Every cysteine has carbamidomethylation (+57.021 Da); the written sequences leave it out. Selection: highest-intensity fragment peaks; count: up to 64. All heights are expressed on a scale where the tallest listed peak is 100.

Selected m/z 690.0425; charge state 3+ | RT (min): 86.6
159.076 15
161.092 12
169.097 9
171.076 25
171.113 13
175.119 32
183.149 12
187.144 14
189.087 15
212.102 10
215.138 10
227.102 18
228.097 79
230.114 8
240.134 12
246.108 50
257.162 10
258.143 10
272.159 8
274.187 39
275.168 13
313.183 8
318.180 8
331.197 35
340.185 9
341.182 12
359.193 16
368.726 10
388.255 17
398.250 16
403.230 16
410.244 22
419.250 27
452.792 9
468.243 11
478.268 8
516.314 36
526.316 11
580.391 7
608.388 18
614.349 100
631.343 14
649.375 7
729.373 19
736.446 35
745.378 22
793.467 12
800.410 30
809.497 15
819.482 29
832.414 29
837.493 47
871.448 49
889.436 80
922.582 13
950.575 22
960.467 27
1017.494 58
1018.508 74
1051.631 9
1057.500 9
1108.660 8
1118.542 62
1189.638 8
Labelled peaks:
y8: 889.44
y11: 1118.54
y10: 1017.49
b8: 837.49
y2: 274.19
y4: 516.31
b7: 736.45
y1: 175.12
y7: 832.41
b8-H2O: 819.48
b8²⁺: 419.25
y9: 960.47
y6: 745.38
b8-H2O²⁺: 410.24
b9: 950.58
b6: 608.39
b4: 398.25
y3: 403.23
a8: 809.50
int. TG: 159.08
y5: 631.34
int. TL-CO: 187.14
a9: 922.58
b2: 171.11
b10²⁺: 526.32
y2-NH3: 257.16
int. TL: 215.14
int. QT-H2O: 212.10
b7²⁺: 368.73
b10: 1051.63
int. LTG: 272.16
int. QT: 230.11
a6: 580.39
Candidates:
* GLARPIQTLTGAGSNDIEVR | 99%
Modifications: none
Chemical formula: C87H150N28O30
Matched intensity: 53%
Protein's organism: Ruegeria pomeroyi
Another precursor seems to contribute: STGLFAADPELQK (2+), giving b2 189.09, b3 246.11, b4 359.19, y3 388.26, y5 614.35, y6 729.37, y7 800.41, y8 871.45

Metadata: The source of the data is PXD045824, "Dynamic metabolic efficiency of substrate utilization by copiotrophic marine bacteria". Species in the dataset: Alteromonas macleodii and Ruegeria pomeroyi DSS-3. The sample: strain: DSS-3; material: cells; medium: acetate. Peptides were produced with trypsin as the protease. The data come from Orbitrap Fusion.